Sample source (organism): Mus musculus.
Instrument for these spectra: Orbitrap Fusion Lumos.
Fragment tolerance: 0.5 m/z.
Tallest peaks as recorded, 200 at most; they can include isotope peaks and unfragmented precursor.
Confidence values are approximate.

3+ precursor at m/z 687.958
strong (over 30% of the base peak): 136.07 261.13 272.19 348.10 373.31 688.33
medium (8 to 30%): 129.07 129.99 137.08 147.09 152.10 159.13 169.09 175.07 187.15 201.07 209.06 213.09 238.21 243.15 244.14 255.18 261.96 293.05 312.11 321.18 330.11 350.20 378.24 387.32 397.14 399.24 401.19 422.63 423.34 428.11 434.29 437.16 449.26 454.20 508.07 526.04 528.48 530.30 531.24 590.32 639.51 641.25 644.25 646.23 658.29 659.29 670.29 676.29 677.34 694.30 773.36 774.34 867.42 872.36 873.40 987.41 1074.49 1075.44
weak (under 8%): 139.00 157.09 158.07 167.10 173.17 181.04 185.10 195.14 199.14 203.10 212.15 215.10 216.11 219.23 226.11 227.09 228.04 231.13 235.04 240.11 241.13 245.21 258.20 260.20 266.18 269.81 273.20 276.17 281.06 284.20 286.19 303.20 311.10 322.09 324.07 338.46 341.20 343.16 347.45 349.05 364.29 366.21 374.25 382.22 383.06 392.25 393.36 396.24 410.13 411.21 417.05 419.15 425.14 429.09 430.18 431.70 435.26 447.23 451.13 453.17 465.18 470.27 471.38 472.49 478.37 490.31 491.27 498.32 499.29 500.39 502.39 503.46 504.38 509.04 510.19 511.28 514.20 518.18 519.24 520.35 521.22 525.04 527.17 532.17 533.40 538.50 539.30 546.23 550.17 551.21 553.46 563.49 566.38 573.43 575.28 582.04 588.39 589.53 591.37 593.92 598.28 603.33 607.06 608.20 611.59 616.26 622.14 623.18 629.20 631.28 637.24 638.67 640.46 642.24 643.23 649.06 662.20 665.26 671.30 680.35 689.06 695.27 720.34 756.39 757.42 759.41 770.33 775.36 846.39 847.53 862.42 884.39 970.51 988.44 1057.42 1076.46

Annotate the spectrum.
175.07: y1, 209.06: b2-17, 226.11: b2, 255.18: a3 or y2-17, 272.19: y2, 387.32: y6^2, 397.14: b4-17, 401.19: y3, 454.20: b5-17, 530.30: y4, 658.29: y5, 659.29: y5 13C, 670.29: y12-98^2, 694.30: b8-98, 695.27: b8-98 13C, 773.36: y6, 774.34: y6 13C, 872.36: y7, 873.40: y7 13C, 987.41: y8, 1074.49: y9

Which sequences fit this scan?
QPGMGPGS(+79.97)PVSDVDQEEPR (90%); or QPGMGPGSPVS(+79.97)DVDQEEPR (10%)
Positional isomers that this scan does not fully resolve.

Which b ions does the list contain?
b2.